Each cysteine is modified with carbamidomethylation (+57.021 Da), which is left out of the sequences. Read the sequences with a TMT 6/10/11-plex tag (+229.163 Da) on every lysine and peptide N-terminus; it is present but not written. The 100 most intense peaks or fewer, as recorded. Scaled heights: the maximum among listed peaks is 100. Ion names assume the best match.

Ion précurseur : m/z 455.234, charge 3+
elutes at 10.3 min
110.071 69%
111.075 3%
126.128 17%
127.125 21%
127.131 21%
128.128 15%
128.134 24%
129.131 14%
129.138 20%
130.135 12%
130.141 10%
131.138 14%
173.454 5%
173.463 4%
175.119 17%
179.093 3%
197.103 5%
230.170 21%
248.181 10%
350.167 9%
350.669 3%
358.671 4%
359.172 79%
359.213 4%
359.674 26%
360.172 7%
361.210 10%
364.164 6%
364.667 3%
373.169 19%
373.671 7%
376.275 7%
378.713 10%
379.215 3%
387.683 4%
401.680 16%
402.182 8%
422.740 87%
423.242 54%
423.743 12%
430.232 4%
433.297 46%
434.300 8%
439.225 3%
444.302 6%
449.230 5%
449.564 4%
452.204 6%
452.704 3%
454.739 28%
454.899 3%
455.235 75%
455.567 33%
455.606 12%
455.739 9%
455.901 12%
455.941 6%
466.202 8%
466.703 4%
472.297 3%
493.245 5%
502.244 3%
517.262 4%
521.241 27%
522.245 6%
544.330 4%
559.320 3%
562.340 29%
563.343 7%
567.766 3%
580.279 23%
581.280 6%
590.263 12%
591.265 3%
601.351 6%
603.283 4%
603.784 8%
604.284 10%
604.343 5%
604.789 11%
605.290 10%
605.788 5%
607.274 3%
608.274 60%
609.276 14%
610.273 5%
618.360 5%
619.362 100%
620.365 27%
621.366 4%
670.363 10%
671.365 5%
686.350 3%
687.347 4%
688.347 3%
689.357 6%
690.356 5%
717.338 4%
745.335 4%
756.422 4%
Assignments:
* 376.275 = y1
* 433.297 = y2
* 562.340 = y3
* 619.362 = y4
* 756.422 = y5
* 378.713 = y5^2
* 502.244 = y7^2
* 361.210 = b1
* 521.241 = b2
* 608.274 = b3
* 745.335 = b4
* 373.169 = b4^2
* 401.680 = b5^2
* 466.202 = b6^2
* 544.330 = y3-H2O
* 601.351 = y4-H2O
* 590.263 = b3-H2O
* 364.164 = b4-H2O^2
* 493.245 = a2
* 580.279 = a3
* 717.338 = a4
* 449.230 = p-H2O^3
* 455.235 = p^3
* 110.071 = H immonium
* 230.170 = tag ion
* 126.128 = reporter ion
* 127.125 = reporter ion
* 127.131 = reporter ion
* 128.128 = reporter ion
* 128.134 = reporter ion
* 129.131 = reporter ion
* 129.138 = reporter ion
* 130.135 = reporter ion
* 130.141 = reporter ion
* 131.138 = reporter ion
* 111.075 = H immonium iso1
* 364.667 = b4-H2O^2 iso1
* 373.671 = b4^2 iso1
* 379.215 = y5^2 iso1
* 402.182 = b5^2 iso1
* 434.300 = y2 iso1
* 449.564 = p-H2O^3 iso1
* 455.567 = p^3 iso1
* 455.901 = p^3 iso2
* 466.703 = b6^2 iso1
* 522.245 = b2 iso1
* 563.343 = y3 iso1
* 581.280 = a3 iso1
* 591.265 = b3-H2O iso1
* 609.276 = b3 iso1
* 620.365 = y4 iso1
* 621.366 = y4 iso2
Match: MCSHGEGK (0.99)
Modifications: only the fixed ones
Molecular formula: C50[13C]8H96N14[15N]2O17S2
Explained intensity: 63%
Protein match: EF-hand domain-containing protein 1 (EFHC1, Q5JVL4)
Taxon: Homo sapiens
Stretches of unproven order: none

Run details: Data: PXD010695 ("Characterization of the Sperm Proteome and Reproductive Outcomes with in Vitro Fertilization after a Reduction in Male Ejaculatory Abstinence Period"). The specimen is from Homo sapiens. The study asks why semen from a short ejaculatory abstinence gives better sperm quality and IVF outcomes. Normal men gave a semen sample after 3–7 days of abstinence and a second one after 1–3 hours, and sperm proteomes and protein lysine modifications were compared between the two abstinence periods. The protease here was trypsin. Precursors were fragmented using HCD; instrument: Orbitrap Fusion.